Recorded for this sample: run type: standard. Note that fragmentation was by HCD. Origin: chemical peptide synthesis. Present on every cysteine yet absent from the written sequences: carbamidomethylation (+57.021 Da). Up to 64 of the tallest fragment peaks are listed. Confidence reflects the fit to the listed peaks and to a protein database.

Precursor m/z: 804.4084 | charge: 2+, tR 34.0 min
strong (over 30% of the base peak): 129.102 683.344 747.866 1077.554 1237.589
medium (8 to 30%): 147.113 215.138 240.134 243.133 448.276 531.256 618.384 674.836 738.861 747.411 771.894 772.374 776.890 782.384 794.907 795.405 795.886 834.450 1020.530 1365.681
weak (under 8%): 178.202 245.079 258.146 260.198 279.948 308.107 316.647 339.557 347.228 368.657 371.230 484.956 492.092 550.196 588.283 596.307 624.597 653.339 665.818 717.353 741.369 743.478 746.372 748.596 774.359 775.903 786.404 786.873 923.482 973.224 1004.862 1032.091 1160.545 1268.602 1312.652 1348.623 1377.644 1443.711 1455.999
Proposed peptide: IEKCGWSEGLTSIK
Certainty: 99%
Monoisotopic mass: 1606.8025 Da; Precursor mass error: -0.2 ppm; Matched intensity: 71%; Bond coverage: 12 of 13; Order not fixed by the main ion series: G9-L10
Interpreted peaks:
129.102 → y_1-H2O
147.113 → y_1
215.138 → a_2
240.134 → int(EK-H2O)
243.133 → b_2
258.146 → int(EK)
260.198 → y_2
347.228 → y_3
371.230 → b_3
448.276 → y_4
531.256 → b_4
588.283 → b_5
618.384 → y_6
665.818 → b_12-H2O 2+
674.836 → y_12-NH3 2+
683.344 → y_12 2+
738.861 → y_13-H2O 2+
747.411 → y_7
747.866 → y_13 2+
774.359 → b_6
795.405 → precursor-H2O 2+
795.886 → precursor-NH3 2+
834.450 → y_8
1020.530 → y_9
1077.554 → y_10
1160.545 → b_10
1237.589 → y_11
1348.623 → b_12
1365.681 → y_12
1443.711 → b_13-H2O